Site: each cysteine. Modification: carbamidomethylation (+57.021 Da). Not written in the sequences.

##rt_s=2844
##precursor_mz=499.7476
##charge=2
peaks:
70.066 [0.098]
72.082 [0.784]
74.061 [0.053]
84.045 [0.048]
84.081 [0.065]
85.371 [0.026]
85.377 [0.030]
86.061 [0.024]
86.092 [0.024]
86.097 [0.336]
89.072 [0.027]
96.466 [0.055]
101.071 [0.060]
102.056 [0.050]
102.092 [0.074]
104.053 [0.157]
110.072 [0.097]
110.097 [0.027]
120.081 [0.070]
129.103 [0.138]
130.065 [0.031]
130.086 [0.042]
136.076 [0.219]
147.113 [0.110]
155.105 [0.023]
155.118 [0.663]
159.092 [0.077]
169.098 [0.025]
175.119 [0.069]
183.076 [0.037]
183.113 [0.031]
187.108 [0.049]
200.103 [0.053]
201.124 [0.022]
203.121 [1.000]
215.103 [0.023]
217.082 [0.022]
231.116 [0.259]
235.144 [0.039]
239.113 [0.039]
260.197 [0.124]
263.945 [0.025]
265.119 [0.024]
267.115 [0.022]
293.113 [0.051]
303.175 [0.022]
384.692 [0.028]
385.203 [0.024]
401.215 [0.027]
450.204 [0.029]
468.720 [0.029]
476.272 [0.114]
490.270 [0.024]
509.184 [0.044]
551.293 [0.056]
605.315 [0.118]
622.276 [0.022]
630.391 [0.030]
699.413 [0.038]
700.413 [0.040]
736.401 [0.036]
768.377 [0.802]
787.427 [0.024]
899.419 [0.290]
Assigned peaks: 147.113 y_1; 260.197 y_2; 476.272 y_4; 605.315 y_5; 768.377 y_6; 384.692 y_6 2+; 899.419 y_7; 231.116 b_2; 129.103 y_1-H2O; 130.086 y_1-NH3; 203.121 a_2; 217.082 int ES; 265.119 int YE-CO; 293.113 int YE; 509.184 int YESE; 72.082 immonium V; 84.045 immonium E-H2O; 84.081 immonium K-NH3; 86.097 immonium L/I; 102.056 immonium E; 104.053 immonium M; 136.076 immonium Y
Peptide candidates:
1. VMYESELK [high, 99%]
Modified residues: none | Monoisotopic mass: 997.4790 Da | Protein match: Ifa-1 (WBGene00093410, A0A2A6D1W1) | Order not shown by the fragments: S5-E6

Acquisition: Species in the dataset: Caenorhabditis briggsae and Pristionchus pacificus. Recorded for this sample: material: whole animals (gravid adults); genotype: wild type; treatment: IgG control (rabbit IgG); time: adult; extract: immunoprecipitation. Enzyme used for proteolysis: trypsin. Tandem mass spectra were obtained on Q Exactive Plus by means of HCD fragmentation.